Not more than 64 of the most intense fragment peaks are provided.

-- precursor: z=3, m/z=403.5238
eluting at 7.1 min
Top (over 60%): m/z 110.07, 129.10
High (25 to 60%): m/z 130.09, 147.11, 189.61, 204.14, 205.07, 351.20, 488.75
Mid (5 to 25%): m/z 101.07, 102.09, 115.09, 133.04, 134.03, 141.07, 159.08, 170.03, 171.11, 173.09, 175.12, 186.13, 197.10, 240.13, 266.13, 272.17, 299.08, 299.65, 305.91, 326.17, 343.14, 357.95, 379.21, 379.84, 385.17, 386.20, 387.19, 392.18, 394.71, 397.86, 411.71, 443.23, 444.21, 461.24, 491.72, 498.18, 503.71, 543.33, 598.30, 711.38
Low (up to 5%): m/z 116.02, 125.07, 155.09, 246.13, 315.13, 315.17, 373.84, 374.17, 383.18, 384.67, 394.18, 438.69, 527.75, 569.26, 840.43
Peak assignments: y(1) 147.11 | y(2) 204.14 | y(4) 461.24 | y(5) 598.30 | y(5)(2+) 299.65 | y(6) 711.38 | y(7) 840.43 | y(9)(2+) 569.26 | y(9)(3+) 379.84 | b(4) 498.18 | b(7)(2+) 438.69 | y(1)-H2O 129.10 | y(1)-NH3 130.09 | y(2)-H2O 186.13 | y(3)-H2O 315.17 | y(4)-H2O 443.23 | y(4)-NH3 444.21 | y(7)-H2O(2+) 411.71 | internal QEG 315.13 | internal LHQ 379.21 | imm. Q 101.07 | imm. H 110.07 | imm. C(cam) 133.04
Proposed peptide: AC(+57.02)HQ(+0.98)LHQEGK
Confidence in the match: very high
Elemental formula: C49H77N17O17S | Calculated mass: 1207.5404 Da | Error: +7.6 ppm | Share of listed intensity explained: 46% | Backbone bonds with an ion: 8 of 9 | Measured neutral mass: 1207.550 Da

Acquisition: Material from Homo sapiens was analysed. Recorded for this sample: method: Q Exactive, LC-MS/MS. Protease for the digest: trypsin. The method of fragmentation was HCD.